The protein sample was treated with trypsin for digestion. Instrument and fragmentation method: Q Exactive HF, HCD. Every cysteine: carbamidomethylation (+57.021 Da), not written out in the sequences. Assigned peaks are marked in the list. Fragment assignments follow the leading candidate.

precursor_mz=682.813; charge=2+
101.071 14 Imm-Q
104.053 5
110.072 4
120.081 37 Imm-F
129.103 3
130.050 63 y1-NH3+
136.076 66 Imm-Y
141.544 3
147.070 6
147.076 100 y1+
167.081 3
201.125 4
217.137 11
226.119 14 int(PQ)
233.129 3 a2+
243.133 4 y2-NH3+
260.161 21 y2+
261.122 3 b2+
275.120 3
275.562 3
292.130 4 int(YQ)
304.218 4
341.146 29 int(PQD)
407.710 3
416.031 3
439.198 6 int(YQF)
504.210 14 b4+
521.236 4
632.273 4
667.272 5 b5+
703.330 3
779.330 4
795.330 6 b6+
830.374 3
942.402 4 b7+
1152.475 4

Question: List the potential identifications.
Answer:
1. YPQDYQFYIQ | very strong

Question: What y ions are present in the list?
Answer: y1 and y2.

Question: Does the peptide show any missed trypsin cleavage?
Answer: No missed sites.

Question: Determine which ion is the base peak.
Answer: What appears at m/z 147.076 is y1+, namely the last residue (Q), charge 1+.

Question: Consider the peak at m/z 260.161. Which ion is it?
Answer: m/z 260.161 is y2+: the last 2 residues (IQ), charge 1+.